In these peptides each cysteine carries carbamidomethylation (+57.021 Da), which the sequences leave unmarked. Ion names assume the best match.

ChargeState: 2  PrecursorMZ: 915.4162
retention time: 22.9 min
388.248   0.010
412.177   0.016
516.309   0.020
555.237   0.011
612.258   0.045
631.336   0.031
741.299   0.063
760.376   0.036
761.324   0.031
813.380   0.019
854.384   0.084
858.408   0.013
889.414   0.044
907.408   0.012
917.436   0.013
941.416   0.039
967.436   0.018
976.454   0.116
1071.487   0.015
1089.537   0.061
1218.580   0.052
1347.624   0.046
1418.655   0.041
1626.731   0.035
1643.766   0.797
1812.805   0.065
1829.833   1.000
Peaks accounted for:
388.248	y3
516.309	y4
631.336	y5
760.376	y6
889.414	y7
976.454	y8
1089.537	y9
1218.580	y10
1347.624	y11
1418.655	y12
1643.766	y14
412.177	b4
612.258	b6
741.299	b7
854.384	b8
941.416	b9
1626.731	y14-NH3
813.380	y14-H2O++
1829.833	p
555.237	int. PQAEE
Best candidate: DAPQAEELSEEDQQLK 0.99
Modified residues: none; Elemental formula: C75H120N20O33; Calculated monoisotopic mass: 1828.8327 Da; Precursor error: -8.1 ppm; Bonds covered: 11 of 15; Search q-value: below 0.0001; Protein: 26S proteasome regulatory subunit RPN1 (PDIGIT_LOCUS15498, A0A9W4USK7); Order taken from the database: D1-A2, P3-Q4, Q14-K16

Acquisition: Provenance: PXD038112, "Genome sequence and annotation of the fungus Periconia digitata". The analysed material came from Periconia digitata. Recorded for this sample: strain: Y3 (CNCM I-4278); material: mycelium. The proteins were cleaved with trypsin. MS instrument: timsTOF Pro.